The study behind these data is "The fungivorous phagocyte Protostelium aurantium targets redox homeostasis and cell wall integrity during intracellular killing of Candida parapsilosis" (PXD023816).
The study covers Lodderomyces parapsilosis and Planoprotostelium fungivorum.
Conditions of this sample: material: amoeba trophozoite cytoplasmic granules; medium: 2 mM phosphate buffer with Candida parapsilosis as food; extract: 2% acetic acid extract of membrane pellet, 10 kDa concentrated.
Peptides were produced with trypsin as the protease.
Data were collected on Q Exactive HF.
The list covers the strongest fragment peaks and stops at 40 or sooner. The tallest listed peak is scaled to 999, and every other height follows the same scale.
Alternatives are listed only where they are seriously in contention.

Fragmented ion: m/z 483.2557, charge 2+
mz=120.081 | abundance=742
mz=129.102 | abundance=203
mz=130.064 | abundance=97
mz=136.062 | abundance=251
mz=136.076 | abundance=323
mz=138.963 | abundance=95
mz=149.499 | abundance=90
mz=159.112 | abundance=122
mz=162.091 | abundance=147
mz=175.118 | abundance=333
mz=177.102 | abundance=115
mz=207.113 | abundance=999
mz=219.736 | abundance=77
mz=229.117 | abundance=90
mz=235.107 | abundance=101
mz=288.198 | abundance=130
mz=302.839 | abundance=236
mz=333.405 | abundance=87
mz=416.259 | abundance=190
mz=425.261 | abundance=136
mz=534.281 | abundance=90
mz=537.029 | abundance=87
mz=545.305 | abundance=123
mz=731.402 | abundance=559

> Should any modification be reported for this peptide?
No, there is none to report.

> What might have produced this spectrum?
SFSVELQR (95%)

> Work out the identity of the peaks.
120.081 = imm F | 175.118 = y1 | 207.113 = a2 | 229.117 = int. VE | 235.107 = b2 | 416.259 = y3 | 545.305 = y4 | 731.402 = y6